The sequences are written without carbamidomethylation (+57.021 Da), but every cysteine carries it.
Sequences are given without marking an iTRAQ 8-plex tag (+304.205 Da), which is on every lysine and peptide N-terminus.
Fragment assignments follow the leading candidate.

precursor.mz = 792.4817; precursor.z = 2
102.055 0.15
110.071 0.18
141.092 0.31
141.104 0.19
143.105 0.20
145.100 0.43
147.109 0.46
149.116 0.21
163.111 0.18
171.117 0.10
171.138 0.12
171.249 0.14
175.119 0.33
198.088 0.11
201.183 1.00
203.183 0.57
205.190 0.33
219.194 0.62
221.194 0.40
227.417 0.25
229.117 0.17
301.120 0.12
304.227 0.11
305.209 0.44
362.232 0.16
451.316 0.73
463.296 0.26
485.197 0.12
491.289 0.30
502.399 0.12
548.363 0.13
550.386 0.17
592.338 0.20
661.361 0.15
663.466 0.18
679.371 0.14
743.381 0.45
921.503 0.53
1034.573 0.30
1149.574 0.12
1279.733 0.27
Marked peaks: 451.32 = y1; 550.39 = y2; 663.47 = y3; 491.29 = b1; 592.34 = b2; 679.37 = b3; 921.50 = b5; 1034.57 = b6; 661.36 = b3-H2O; 463.30 = a1; 102.06 = E immonium
Putative IDs:
- WTSLELVK - very high
Theoretical neutral mass: 1582.9544 Da
Precursor mass error: -3.5 ppm
Backbone bonds with an ion: 6 of 7
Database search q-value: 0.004
Order not fixed by the main ion series: L4-E5

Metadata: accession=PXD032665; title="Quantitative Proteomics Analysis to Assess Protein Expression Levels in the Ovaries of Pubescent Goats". Sample origin: Capra hircus. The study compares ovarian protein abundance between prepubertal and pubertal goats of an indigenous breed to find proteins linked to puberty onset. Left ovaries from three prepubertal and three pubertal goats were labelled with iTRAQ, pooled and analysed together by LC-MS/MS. Cleavage enzyme: trypsin. Analysis was carried out on Q Exactive HF.